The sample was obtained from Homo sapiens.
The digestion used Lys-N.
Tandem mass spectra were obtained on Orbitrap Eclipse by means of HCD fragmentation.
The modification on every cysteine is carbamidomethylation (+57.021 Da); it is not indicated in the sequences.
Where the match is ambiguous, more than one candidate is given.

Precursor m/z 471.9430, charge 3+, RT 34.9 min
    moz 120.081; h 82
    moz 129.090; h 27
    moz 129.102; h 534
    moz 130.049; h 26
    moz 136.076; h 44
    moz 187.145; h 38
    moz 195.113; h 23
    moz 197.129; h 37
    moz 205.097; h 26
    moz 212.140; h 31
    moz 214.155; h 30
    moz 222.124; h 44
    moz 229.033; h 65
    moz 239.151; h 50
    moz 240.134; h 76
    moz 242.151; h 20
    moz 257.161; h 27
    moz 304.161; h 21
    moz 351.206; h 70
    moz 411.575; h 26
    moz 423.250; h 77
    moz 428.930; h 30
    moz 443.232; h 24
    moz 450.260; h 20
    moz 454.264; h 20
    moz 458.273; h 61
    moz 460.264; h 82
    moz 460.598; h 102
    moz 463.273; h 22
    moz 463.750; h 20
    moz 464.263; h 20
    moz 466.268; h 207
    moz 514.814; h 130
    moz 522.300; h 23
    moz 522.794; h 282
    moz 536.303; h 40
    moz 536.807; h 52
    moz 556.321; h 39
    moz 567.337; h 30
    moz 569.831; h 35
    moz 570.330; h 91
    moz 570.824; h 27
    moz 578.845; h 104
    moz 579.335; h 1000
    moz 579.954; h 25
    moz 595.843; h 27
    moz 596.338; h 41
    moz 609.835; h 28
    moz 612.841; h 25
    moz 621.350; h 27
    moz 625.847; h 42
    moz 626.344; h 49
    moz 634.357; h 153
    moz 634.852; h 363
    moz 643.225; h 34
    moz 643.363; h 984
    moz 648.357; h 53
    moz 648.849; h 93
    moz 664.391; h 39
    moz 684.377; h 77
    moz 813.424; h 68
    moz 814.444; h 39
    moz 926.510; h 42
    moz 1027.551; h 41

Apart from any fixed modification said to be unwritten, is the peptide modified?
Negative.

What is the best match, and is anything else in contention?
{"KQLTLEQLRRE": 0.99}

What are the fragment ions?
- 120.081: b2-H2O^2
- 130.049: y1-H2O
- 214.155: int QL-CO
- 222.124: y3-NH3^2
- 239.151: b2-H2O
- 240.134: b2-NH3
- 242.151: int QL
- 257.161: b2
- 304.161: y2
- 351.206: y5^2
- 443.232: y3-NH3
- 454.264: b4-NH3
- 460.264: y3
- 466.268: precursor-NH3^3
- 522.794: y8^2
- 556.321: y4-NH3
- 570.330: y9-H2O^2
- 570.824: y9-NH3^2
- 579.335: y9^2
- 634.357: y10-H2O^2
- 634.852: y10-NH3^2
- 643.363: y10^2
- 684.377: y5-NH3
- 813.424: y6-NH3
- 926.510: y7-NH3
- 1027.551: y8-NH3

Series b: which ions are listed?
b2.